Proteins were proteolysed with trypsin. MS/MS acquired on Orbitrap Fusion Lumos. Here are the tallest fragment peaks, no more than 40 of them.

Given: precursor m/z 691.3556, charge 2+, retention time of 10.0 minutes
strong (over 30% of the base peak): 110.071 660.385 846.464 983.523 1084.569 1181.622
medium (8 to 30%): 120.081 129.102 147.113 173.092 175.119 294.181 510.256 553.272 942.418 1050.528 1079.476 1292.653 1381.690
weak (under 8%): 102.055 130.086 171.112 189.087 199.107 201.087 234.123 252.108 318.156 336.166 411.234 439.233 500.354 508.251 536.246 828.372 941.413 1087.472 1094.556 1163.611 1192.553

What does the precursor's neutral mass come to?
Computed: 1380.697 Da. Method: (m/z − 1.00728) × 2.

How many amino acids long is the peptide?
Residue count: 11.

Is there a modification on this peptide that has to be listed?
Yes, the peptide has carbamidomethylation on C7.

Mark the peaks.
m/z 175.119: y1
m/z 500.354: y4
m/z 660.385: y5
m/z 846.464: y6
m/z 983.523: y7
m/z 1084.569: y8
m/z 1181.622: y9
m/z 201.087: b2
m/z 536.246: b5
m/z 1163.611: y9-H2O
m/z 1292.653: y10-H2O
m/z 173.092: a2
m/z 508.251: a5
m/z 171.112: int PT-CO
m/z 199.107: int PT
m/z 318.156: int PTH-H2O
m/z 336.166: int PTH
m/z 102.055: imm E
m/z 110.071: imm H

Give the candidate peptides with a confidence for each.
1) AEPTHWC(+57.02)LLVR (prob. 99%)

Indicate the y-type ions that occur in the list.
y1, y4, y5, y6, y7, y8 and y9.